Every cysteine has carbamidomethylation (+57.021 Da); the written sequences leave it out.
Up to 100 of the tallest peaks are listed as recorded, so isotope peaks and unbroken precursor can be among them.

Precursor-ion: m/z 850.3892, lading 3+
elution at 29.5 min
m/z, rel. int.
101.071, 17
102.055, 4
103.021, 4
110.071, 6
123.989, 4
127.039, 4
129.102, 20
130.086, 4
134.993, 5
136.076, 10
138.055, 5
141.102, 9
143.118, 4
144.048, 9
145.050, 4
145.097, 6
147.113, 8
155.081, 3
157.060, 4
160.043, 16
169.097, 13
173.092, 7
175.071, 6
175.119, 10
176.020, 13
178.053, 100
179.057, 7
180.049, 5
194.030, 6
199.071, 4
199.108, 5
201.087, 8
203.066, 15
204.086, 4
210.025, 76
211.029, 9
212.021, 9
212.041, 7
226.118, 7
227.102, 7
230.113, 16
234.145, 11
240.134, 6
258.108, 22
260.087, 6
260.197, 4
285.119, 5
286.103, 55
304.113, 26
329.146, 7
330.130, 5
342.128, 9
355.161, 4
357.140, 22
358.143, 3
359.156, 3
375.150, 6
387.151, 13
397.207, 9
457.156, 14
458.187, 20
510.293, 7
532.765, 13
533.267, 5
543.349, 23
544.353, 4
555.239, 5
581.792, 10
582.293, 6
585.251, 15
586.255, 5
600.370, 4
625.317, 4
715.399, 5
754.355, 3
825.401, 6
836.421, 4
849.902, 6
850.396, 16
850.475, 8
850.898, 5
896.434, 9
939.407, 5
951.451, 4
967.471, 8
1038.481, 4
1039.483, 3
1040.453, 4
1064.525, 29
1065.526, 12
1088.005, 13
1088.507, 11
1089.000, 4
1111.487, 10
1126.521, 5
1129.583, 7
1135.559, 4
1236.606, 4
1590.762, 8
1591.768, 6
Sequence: SDTAPEDDKPQETAPAAAEDLYSK
Confidence in the match: 0.99
Competing matches: nothing close
Mods: none; Elemental formula: C107H165N27O45; Calculated monoisotopic mass: 2548.1453 Da; Mass error: +0.2 ppm; Explained intensity: 43%; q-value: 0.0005; Precursor neutral mass: 2548.146 Da
Peak labels: b3-H2O+ = 286.103; y10+ = 1064.525; b3+ = 304.113; b4-H2O+ = 357.140; y1-H2O+ = 129.102; immonium Q = 101.071; b2+ = 203.066; int. PEDDK = 585.251; int. PEDD = 457.156; int. AAED = 387.151; y20++ = 1088.005; y10++ = 532.765; y10+ iso1 = 1065.526; y2+ = 234.145; y20++ iso1 = 1088.507; immonium Y = 136.076; y8+ = 896.434; int. PED = 342.128; y3+ = 397.207; y1+ = 147.113; y15+ = 1590.762; y9+ = 967.471; y4+ = 510.293; y7+ = 825.401; a2+ = 175.071; int. APA = 240.134; b4+ = 375.150; y15+ iso1 = 1591.768; int. PAAAED = 555.239; y3++ = 199.108; y10++ iso1 = 533.267; int. PEDDK iso1 = 586.255; y12+ = 1236.606; y1-NH3+ = 130.086; y5+ = 625.317; y20++ iso2 = 1089.000; y11+ = 1135.559; immonium E = 102.055; int. PQE = 355.161; b4-H2O+ iso1 = 358.143; int. DDK = 359.156; y6+ = 754.355

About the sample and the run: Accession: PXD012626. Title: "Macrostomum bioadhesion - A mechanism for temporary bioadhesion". The sample material stems from Macrostomum lignano. The protease here was trypsin. MS2 spectra: HCD, acquired on Q Exactive.